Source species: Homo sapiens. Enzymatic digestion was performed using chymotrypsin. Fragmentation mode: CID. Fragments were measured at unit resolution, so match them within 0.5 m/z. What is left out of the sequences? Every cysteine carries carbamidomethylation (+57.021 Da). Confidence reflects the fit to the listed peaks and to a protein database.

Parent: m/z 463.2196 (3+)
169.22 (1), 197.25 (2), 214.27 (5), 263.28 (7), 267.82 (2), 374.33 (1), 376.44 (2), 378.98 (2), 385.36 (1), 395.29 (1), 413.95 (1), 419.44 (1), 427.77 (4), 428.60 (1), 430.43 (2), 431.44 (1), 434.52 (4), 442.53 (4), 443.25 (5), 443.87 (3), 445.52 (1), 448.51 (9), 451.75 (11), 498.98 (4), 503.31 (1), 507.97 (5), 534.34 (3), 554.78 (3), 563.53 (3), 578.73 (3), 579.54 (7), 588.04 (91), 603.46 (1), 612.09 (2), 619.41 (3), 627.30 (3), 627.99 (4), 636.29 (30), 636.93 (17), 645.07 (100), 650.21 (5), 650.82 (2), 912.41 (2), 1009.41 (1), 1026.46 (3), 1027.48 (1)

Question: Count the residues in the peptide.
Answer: Residues: 11.

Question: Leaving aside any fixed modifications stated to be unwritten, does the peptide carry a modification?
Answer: None.

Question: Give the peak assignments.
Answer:
* 263.28 = y2
* 619.41 = y5
* 378.98 = y6++
* 443.25 = y7++
* 507.97 = y8++
* 588.04 = y9++
* 645.07 = y10++
* 214.27 = b2
* 563.53 = b9++
* 434.52 = y7-H2O++
* 197.25 = b2-NH3

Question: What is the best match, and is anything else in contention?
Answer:
- VNCEEHSRIPF | almost certain, 99%

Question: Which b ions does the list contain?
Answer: b2 and b9.

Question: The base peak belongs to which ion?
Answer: Peak m/z 645.07 -> y10++: the last 10 residues (NCEEHSRIPF), charge 2+.